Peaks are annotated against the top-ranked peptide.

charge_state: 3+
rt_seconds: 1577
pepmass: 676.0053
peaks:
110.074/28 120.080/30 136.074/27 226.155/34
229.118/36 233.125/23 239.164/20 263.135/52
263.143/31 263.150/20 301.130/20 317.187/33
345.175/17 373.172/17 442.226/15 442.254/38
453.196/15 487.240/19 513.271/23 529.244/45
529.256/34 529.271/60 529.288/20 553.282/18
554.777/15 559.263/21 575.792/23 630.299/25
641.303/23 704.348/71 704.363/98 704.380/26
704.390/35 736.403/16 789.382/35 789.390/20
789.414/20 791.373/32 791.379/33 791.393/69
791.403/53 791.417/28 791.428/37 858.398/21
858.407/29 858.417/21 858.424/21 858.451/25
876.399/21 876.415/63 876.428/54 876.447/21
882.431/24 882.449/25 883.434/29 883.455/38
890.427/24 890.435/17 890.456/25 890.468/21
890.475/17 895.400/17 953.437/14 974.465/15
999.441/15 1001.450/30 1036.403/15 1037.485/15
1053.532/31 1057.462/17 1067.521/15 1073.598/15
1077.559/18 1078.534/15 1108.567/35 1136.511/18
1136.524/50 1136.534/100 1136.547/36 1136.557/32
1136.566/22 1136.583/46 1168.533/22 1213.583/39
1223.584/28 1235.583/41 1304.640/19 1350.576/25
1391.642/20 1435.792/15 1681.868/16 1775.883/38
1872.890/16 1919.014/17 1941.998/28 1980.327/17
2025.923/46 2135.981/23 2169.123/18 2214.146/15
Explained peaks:
- 110.07: H immonium
- 120.08: F immonium
- 136.07: Y immonium
- 229.12: b2+
- 263.14: y2+
- 345.18: internal KES
- 442.23: internal SPKE
- 487.24: b8++
- 529.24: b4+
- 575.79: y10++
- 704.36: y6+
- 789.39: b6+
- 791.39: y7+
- 858.42: b7-H2O+
- 876.43: b7+
- 882.43: b15++
- 890.44: y15-H2O++
- 890.46: y8+
- 1053.53: y9+
- 1136.55: b9+
- 1235.58: b10+
- 1304.64: b11-H2O+
ID: VEYHFLSPYVSPKESPF
Probability correct: 99%
Modified residues: none | Molecular formula: C98H136N20O27 | Monoisotopic mass: 2024.9884 Da | Intensity explained: 25% | Protein match: Transferrin receptor protein 1 (TFRC, P02786) | Residues: 681-697 | Neutral mass: 2024.994 Da | Order not fixed by the main ion series: V1-E2, Y3-H4, F5-L6, P12-S15, P16-F17

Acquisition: The sample was sourced from Homo sapiens. The sample: run type: fraction series; strain: IHW09004; material: HLA-homozygous B lymphoblastoid cells; medium: RPMI with 15% fetal bovine serum and sodium pyruvate; extract: HLA-DQ-bound peptides (SPVL3 antibody affinity eluate); fraction: RP-HPLC fraction 24. Measurement was carried out with no protease digestion. The data come from TripleTOF 5600.